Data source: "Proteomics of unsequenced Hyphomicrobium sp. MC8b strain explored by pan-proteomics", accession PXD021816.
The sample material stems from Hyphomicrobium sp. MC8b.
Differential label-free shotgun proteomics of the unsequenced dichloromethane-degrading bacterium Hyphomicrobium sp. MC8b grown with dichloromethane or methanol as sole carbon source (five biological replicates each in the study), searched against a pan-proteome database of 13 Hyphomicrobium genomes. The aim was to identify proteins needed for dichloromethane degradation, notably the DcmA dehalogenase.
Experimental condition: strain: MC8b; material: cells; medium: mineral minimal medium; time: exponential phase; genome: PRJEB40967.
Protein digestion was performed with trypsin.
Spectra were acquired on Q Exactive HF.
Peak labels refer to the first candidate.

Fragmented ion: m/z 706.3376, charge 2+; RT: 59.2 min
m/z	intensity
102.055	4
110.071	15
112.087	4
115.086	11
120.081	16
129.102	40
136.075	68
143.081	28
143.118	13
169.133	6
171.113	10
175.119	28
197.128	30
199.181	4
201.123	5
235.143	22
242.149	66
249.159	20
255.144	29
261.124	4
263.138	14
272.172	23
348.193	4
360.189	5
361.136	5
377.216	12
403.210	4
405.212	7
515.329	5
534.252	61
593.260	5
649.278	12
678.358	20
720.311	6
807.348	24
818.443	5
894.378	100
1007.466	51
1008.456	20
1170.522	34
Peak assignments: 175.119: y1 +R, 272.172: y2 +P, 403.210: y3 +M, 534.252: y4 +M, 649.278: y5 +D, 720.311: y6 +A, 807.348: y7 +S, 894.378: y8 +S, 1007.466: y9 +I, 1170.522: y10 +Y, 143.081: b2 +AA, 242.149: b3 +V, 405.212: b4 +Y, 255.144: y2-NH3, 115.086: a2, 377.216: a4, 143.118: int. AV-CO, 171.113: int. AV, 201.123: int. IS, 235.143: int. VY-CO, 263.138: int. VY, 361.136: int. SSAD, 112.087: immonium R-NH3, 136.075: immonium Y
Top hit: AAVYISSADMMPR
Estimated probability: 0.99
Modifications: none; Elemental formula: C60H98N16O19S2; Monoisotopic mass: 1410.6636 Da; Bond coverage: 11 of 12; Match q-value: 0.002; Observed mass: 1410.661 Da; Order not shown by the fragments: none